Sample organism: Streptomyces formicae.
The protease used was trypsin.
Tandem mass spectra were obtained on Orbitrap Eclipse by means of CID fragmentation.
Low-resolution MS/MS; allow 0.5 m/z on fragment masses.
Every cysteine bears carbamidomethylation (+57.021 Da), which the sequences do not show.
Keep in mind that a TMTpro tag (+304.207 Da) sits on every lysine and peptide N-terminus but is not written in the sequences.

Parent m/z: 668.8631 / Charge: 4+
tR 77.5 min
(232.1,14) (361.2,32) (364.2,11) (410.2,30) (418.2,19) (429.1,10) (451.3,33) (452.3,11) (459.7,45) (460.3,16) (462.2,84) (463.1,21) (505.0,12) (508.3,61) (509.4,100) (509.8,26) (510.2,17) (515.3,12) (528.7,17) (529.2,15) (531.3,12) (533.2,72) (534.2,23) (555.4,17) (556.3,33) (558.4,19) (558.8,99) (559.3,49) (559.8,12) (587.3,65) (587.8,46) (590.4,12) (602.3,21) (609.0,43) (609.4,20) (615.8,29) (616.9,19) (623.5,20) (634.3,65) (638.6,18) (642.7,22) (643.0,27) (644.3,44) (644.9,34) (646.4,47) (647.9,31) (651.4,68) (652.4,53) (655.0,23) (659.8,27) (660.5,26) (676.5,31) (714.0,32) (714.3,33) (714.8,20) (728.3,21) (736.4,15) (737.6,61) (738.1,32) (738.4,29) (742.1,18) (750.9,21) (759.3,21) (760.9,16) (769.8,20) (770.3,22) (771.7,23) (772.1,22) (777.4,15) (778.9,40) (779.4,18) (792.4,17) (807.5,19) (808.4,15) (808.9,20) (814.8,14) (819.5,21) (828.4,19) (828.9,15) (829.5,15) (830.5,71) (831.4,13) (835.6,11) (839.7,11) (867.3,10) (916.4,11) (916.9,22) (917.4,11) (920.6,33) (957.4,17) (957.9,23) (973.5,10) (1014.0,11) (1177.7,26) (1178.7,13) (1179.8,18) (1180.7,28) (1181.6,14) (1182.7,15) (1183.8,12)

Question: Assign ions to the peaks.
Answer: y(2) +GR (232.1); y(3) +E (361.2); y(4) +T (462.2); y(5) +A (533.2); y(6) +L (646.4); y(7) +L (759.3); y(8) +A (830.5); y(9) 2+ +A (451.3); y(13) 2+ (609.4); y(14) 2+ +A (644.9); y(18) 2+ (778.9); y(19) 2+ +V (828.4); b(4) 2+ (410.2); b(5) 2+ +V (459.7); b(6) 2+ +V (509.4); b(7) 2+ +V (558.8); b(9) 2+ +GG (615.8); b(10) 2+ +G (644.3); b(12) 2+ +PA (728.3); b(14) 2+ +GA (792.4); b(18) 2+ (957.9); b(19) 2+ +L (1014.0); y(5)-H2O (515.3); b(2)-H2O or b(8) 2+ (587.3); b(4) or y(19)-H2O 2+ (819.5); y(4) iso1 (463.1); y(5) iso1 (534.2); y(8) iso1 (831.4)

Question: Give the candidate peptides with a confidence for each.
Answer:
  HYDVVVVGGGPAGASTAALLATEGR | confident

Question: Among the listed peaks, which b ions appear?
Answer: b4, b5, b6, b7, b9, b10, b12, b14, b18 and b19.

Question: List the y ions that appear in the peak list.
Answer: y2, y3, y4, y5, y6, y7, y8, y9, y13, y14, y18 and y19.

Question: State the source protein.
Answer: FAD-binding protein (KY5_6674, A0A291QJE3), residues 7 to 31.